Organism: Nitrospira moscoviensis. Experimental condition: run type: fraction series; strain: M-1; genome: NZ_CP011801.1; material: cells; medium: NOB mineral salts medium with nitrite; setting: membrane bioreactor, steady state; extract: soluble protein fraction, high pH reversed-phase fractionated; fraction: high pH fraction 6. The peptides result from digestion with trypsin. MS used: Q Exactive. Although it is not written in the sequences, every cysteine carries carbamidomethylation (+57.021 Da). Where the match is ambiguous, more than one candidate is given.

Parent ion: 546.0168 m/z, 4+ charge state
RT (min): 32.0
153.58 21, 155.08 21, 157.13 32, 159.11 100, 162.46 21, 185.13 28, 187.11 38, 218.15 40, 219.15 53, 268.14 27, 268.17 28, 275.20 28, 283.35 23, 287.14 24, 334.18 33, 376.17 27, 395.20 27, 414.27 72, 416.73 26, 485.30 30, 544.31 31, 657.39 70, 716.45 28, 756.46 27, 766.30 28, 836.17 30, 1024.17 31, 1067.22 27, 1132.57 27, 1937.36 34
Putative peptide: THHIVSNASCTTNCLAPVAK (90%)
Theoretical neutral mass: 2180.0467 Da; Error: -3.9 ppm; Matched intensity: 31%; Cleavages seen: 6 of 19; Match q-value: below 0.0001; Organism: Nitrospira moscoviensis; Neutral mass: 2180.038 Da
Marked peaks:
159.11  y(3) 2+
218.15  y(2)
268.17  int APV
376.17  b(3)
395.20  b(7) 2+
414.27  y(4)
485.30  y(5)